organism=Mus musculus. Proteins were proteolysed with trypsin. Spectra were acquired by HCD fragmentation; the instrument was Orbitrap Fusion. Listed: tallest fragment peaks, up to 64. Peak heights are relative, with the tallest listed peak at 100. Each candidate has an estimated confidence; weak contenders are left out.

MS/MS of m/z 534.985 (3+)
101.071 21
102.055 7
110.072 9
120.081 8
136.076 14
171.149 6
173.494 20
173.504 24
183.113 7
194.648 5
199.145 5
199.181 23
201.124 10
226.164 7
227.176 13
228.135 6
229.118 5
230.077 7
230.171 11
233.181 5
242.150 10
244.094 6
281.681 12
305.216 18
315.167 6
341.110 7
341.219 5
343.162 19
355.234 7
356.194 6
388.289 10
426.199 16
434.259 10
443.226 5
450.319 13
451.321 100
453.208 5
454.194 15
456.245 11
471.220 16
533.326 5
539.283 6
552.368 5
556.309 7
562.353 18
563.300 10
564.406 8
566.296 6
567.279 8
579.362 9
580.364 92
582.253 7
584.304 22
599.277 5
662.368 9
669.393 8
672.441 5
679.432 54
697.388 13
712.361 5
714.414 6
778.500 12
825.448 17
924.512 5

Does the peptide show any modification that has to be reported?
Yes, it is modified: a TMTpro tag on K12.

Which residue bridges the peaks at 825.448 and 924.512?
For a gap of 99.064, the match is valine (V), with residue mass 99.068.

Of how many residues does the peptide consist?
Peptide length = 12 residues.

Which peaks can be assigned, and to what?
101.071  immonium Q
102.055  immonium E
171.149  int. VV-CO
199.145  int. VV
199.181  a2+
201.124  int. VE-CO
226.164  y1++
227.176  b2+
228.135  int. QV
229.118  int. VE
230.077  int. DGG
242.150  int. LQ
244.094  int. QD
281.681  y2-H2O++
305.216  intact tag
341.219  int. LQV
343.162  int. DGGL
355.234  b3+
356.194  int. GGLQ
451.321  y1+
456.245  int. QVVE
556.309  a6+
562.353  y2-H2O+
566.296  b6-H2O+
567.279  b6-NH3+
580.364  y2+
584.304  b6+
669.393  a7+
679.432  y3+
697.388  b7+
778.500  y4+
825.448  b8+
924.512  b9+

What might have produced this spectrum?
ILQDGGLQVVEK(+304.21) (prob. 99%)

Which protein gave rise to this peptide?
D-3-phosphoglycerate dehydrogenase (Phgdh, Q61753), residues 22 to 33.

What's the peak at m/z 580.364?
The ion y2+ gives the peak at m/z 580.364; it corresponds to the last 2 residues (EK), charge 1+.

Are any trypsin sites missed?
Zero.

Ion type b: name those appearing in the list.
b2, b3, b6, b7, b8 and b9.